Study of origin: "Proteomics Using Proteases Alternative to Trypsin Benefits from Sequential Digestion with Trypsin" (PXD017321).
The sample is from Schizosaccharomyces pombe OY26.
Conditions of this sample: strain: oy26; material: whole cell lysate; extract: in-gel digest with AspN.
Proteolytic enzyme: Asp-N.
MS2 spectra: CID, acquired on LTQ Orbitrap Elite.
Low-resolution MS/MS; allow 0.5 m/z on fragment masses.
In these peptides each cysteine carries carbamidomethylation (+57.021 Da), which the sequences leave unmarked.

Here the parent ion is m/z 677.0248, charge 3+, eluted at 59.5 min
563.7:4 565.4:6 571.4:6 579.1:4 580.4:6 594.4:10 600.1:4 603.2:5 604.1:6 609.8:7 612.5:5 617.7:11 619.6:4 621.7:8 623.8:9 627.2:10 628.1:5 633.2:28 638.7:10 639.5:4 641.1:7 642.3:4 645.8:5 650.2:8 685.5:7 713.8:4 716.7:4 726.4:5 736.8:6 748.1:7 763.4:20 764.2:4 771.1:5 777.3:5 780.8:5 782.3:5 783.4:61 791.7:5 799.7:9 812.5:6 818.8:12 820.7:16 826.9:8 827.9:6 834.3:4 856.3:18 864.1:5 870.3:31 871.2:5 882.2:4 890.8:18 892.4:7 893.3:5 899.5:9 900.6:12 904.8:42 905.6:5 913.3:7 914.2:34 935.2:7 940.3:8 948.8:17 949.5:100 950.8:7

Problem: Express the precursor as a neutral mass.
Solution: The neutral mass is 2028.053 Da, from (m/z − 1.00728) × 3.

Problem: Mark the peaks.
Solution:
* 763.4 = b12++
* 820.7 = b13++ +N
* 870.3 = b14++ +V
* 949.5 = b16++ +SA
* 904.8 = b15-H2O++

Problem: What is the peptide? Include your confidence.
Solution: DEMLQNRRKQLLNVSAN (confidence 99%)

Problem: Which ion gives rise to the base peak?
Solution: The signal at m/z 949.5 corresponds to b16++, namely the first 16 residues (DEMLQNRRKQLLNVSA), charge 2+.

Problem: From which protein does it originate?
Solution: Presequence protease, mitochondrial (cym1, O42908), residues 937 to 953.

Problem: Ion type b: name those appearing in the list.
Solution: b12, b13, b14 and b16.